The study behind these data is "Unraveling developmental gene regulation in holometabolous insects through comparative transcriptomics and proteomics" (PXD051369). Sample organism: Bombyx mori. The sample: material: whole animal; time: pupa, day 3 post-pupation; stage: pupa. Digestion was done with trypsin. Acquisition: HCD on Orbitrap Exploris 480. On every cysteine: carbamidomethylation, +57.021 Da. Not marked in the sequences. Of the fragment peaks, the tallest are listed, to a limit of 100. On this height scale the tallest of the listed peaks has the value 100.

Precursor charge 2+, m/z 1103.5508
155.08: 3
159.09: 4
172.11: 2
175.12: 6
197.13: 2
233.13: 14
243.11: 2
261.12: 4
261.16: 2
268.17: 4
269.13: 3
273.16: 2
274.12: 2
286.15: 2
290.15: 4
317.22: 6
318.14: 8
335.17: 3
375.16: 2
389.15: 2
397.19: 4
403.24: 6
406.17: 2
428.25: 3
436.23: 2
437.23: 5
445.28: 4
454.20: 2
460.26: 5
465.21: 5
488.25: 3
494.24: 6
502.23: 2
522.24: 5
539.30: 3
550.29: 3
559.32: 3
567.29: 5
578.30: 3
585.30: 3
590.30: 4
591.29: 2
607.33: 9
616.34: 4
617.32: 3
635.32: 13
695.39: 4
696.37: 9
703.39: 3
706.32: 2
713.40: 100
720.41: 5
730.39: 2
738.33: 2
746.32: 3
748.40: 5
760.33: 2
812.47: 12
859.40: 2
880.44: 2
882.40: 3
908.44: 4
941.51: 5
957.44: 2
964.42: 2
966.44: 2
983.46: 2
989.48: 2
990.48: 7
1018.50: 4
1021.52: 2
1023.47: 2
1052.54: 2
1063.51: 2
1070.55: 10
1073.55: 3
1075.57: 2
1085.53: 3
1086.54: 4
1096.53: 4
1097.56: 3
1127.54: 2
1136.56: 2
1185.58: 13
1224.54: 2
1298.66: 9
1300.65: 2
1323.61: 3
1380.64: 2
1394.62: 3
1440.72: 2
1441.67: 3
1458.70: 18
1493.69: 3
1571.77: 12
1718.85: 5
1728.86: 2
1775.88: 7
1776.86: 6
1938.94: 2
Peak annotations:
317.22  y3
445.28  y4
559.32  y5
616.34  y6
713.40  y7
812.47  y8
941.51  y9
1070.55  y10
1185.58  y11
1298.66  y12
1458.70  y13
1571.77  y14
1718.85  y15
1775.88  y16
1938.94  y17
1018.50  y18 2+
268.17  b3
488.25  b5
635.32  b6
748.40  b7
908.44  b8
1021.52  b9
1136.56  b10
1394.62  b12
1493.69  b13
428.25  y4-NH3
696.37  y7-NH3
1052.54  y10-H2O
1441.67  y13-NH3
617.32  b6-H2O
730.39  b7-H2O
460.26  a5
607.33  a6
720.41  a7
880.44  a8
155.08  int GP
197.13  int VP
233.13  int PY-CO
243.11  int NQ
261.12  int PY
261.16  int FL
269.13  int PGN
274.12  int LC
318.14  int GPY
389.15  int CLD
397.19  int PGNQ
465.21  int PYGF
502.23  int LCLD
567.29  int PGNQGL
578.30  int PYGFL
738.33  int PYGFLC
Candidate: LGPYGFLCLDEEVPGNQGLK [secure]
Intensity explained: 71%
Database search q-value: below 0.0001
Source protein: Antennal esterase (100462952, D9ILE0)
Residues: 143-162